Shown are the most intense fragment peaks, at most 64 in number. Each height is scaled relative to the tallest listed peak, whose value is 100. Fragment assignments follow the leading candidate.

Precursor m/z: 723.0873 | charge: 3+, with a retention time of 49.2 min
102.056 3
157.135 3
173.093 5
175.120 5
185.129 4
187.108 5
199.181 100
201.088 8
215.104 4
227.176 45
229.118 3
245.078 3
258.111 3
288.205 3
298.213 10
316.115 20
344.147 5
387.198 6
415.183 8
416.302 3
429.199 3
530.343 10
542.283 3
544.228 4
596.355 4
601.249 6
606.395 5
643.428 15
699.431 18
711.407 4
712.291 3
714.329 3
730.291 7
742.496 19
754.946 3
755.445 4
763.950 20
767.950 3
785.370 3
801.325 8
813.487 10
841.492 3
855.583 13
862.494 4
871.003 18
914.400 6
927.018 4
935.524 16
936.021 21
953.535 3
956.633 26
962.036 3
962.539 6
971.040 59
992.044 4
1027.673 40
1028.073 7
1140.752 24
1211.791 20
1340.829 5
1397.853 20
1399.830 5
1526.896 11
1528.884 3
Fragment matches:
175.12: y1 +R
288.21: y2 +L
416.30: y3 +K
530.34: y4 +N
643.43: y5 +L
742.50: y6 +V
855.58: y7 +L
956.63: y8 +T
1027.67: y9 +A
1140.75: y10 +L
1211.79: y11 +A
606.40: y11++
1340.83: y12 +E
1397.85: y13 +G
699.43: y13++
1526.90: y14 +E
763.95: y14++
813.49: y15++ +V
871.00: y16++ +D
935.52: y17++ +E
971.04: y18++ +A
227.18: b2 +II
298.21: b3 +A
542.28: b5 +ED
754.95: y14-H2O++
755.45: y14-NH3++
862.49: y16-NH3++
927.02: y17-NH3++
962.04: y18-H2O++
962.54: y18-NH3++
199.18: a2
157.14: int. IA-CO
173.09: int. AT
185.13: int. IA
187.11: int. DV-CO
201.09: int. AE
215.10: int. DV
229.12: int. VE
245.08: int. ED
258.11: int. GEA
316.12: int. AED
344.15: int. EDV
415.18: int. AEDV
429.20: int. IAED
102.06: immonium E
936.02: y17++ isotope
Call: IIAEDVEGEALATLVLNKLR
Confidence in the match: near certain, 99%
Modifications: none
Molecular formula: C96H167N25O31
Explained intensity: 89%
Bonds covered: 18 of 19
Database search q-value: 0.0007
Termini: one end was not made by the enzyme
Residues the ladder does not order: none

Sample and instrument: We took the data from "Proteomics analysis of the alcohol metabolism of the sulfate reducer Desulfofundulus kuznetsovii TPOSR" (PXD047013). The sample comes from Desulfofundulus sp. TPOSR. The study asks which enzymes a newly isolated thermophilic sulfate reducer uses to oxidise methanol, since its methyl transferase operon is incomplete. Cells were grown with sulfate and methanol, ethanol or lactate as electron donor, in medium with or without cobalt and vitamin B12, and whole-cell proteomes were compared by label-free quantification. Experimental condition: strain: TPOSR (DSM 110707); genome: GCF_011393055.1; material: cells; treatment: lactate (20 mM) as electron donor; time: mid-exponential phase. Protein digestion was performed with trypsin. Acquisition: HCD on Orbitrap Exploris 480.